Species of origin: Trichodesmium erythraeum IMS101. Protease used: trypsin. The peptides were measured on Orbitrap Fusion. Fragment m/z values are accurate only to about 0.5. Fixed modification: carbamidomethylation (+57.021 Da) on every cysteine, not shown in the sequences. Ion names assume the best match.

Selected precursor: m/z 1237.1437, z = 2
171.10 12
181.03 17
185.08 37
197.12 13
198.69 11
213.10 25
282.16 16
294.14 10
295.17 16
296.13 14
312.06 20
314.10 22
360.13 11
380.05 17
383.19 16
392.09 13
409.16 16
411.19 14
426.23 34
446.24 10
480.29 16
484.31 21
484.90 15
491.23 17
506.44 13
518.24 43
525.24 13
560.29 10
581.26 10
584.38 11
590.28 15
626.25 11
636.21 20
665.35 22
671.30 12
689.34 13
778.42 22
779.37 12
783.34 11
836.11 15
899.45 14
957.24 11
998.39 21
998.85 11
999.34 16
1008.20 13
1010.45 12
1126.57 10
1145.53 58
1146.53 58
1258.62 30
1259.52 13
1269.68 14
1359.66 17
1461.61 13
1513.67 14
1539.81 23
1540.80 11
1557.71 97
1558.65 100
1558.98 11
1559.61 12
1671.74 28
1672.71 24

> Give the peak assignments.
[(360.13, "y3"), (518.24, "y5"), (665.35, "y6"), (778.42, "y7"), (998.39, "y9"), (1145.53, "y10"), (1258.62, "y11"), (1359.66, "y12"), (1557.71, "y14"), (1671.74, "y15"), (213.10, "b2"), (491.23, "b4"), (689.34, "b6"), (671.30, "b6-H2O"), (899.45, "b8-NH3"), (185.08, "a2"), (560.29, "a5"), (1259.52, "y11 iso1"), (1558.65, "y14 iso1"), (1672.71, "y15 iso1")]

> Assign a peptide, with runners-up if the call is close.
VIYDPTLNPTTIFGYLFGTQGR
Estimated confidence: 99%

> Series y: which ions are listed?
y3, y5, y6, y7, y9, y10, y11, y12, y14 and y15.

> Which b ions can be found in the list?
b2, b4 and b6.